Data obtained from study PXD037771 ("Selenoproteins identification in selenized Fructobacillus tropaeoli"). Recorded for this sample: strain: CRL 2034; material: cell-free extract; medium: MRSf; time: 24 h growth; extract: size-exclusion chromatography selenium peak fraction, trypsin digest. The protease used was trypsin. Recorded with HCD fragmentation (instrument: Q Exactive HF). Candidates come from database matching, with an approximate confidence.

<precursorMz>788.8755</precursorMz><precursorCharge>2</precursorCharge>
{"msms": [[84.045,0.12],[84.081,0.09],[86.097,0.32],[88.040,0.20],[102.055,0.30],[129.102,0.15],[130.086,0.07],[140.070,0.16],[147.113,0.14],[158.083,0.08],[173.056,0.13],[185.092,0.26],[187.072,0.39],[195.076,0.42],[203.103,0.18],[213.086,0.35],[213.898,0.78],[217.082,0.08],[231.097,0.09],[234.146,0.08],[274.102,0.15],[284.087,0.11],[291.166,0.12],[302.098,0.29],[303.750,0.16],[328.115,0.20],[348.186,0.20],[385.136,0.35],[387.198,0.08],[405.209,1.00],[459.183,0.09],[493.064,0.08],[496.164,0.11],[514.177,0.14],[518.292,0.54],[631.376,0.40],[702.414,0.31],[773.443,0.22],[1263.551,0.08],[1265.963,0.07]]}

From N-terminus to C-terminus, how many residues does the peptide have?
The peptide has 17 residues.

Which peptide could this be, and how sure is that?
ETDGESNAAALLGGGSK
Confidence in the match: 99%

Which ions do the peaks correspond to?
405.21 is y5; 518.29 is y6; 631.38 is y7; 187.07 is internal-GE; 213.09 is b2-H2O; 385.14 is b4-H2O; 86.10 is imm L/I; 702.41 is y8; 102.06 is a1; 302.10 is internal-DGE; 88.04 is imm D; 348.19 is y4; 328.12 is b3-H2O; 203.10 is a2; 129.10 is y1-H2O; 274.10 is internal-TDG; 147.11 is y1; 514.18 is b5-H2O; 173.06 is internal-DG; 84.05 is imm E-H2O; 291.17 is y3; 284.09 is internal-DGE-H2O; 84.08 is imm K-NH3; 231.10 is b2; 217.08 is internal-TD; 387.20 is y5-H2O; 234.15 is y2; 130.09 is y1-NH3

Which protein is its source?
Peptide ABC transporter ATPase (FTRO_0050440, A0A3F3GZX4), residues 312 to 328 (shared; other genes: 1).

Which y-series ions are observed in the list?
y1, y2, y3, y4, y5, y6, y7 and y8.